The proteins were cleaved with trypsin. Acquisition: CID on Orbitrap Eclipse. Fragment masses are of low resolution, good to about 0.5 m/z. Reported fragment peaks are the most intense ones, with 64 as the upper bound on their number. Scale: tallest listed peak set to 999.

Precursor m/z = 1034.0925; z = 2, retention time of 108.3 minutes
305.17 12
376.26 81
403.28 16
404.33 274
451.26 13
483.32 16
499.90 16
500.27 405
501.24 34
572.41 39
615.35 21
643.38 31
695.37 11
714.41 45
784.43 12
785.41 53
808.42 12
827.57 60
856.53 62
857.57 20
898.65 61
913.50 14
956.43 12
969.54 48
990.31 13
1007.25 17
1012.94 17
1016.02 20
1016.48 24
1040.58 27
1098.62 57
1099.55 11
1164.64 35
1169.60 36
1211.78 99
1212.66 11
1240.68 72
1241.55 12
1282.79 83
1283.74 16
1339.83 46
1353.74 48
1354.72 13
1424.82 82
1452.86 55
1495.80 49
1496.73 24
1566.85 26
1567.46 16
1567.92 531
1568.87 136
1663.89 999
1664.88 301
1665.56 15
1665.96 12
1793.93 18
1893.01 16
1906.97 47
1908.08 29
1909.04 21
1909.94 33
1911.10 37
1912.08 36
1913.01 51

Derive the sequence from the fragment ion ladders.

The precursor has m/z 1034.0925 and charge 2+, which gives a neutral mass of 2066.170 Da.

y ladder as read from the C-terminus, with water plus a proton (19.018) as the base:
y? 403.28: +384.26 = a stretch that the mass alone does not identify
y? 500.27: +96.99 = P
y? 615.35: +115.08 = D
y? 785.41: +170.06 = possibly A + V, or G + L/I
y? 856.53: +71.12 = A
y? 969.54: +113.01 = L/I
y? 1040.58: +71.04 = A
y? 1169.60: +129.02 = E
y? 1240.68: +71.08 = A
y? 1353.74: +113.06 = L/I
y? 1424.82: +71.08 = A
y? 1495.80: +70.98 = A
y? 1566.85: +71.05 = A
y? 1663.89: +97.04 = P
MH+ minus the last y ion: 403.29 = V with the terminal +304.21

b series, N-terminal residue first, counted from a proton (1.007):
b1 404.33: +403.32 = V with the terminal +304.21
b3 572.41: +168.08 = possibly A + P
b4 643.38: +70.97 = A
b5 714.41: +71.03 = A
b6 827.57: +113.16 = L/I
b7 898.65: +71.08 = A
b9 1098.62: +199.97 = possibly A + E, or L/I + S, or T + V
b10 1211.78: +113.16 = L/I
b11 1282.79: +71.01 = A
b12 1339.83: +57.04 = G
b13 1452.86: +113.03 = L/I
b14 1567.92: +115.06 = D

Result: [TMTpro]-VPAAALAEALAGLDP(384.26 Da), incomplete where a mass is shown. Any L could be I.

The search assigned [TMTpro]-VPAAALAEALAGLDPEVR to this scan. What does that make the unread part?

The gap of 384.26 is EVR, calculated 384.212.
Calculated mass 2066.170 Da; observed 2066.170 Da.

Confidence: 0.99
Interpreted peaks:
403.28 y3
500.27 y4
615.35 y5
785.41 y7
856.53 y8
969.54 y9
1040.58 y10
1169.60 y11
1240.68 y12
1353.74 y13
1424.82 y14
1495.80 y15
1566.85 y16
1663.89 y17
404.33 b1
572.41 b3
643.38 b4
714.41 b5
827.57 b6
898.65 b7
1098.62 b9
1211.78 b10
1282.79 b11
1339.83 b12
1452.86 b13
1567.92 b14
376.26 a1
857.57 y8 M+1
1099.55 b9 M+1
1212.66 b10 M+1
1241.55 y12 M+1
1283.74 b11 M+1
1354.72 y13 M+1
1496.73 y15 M+1
1568.87 b14 M+1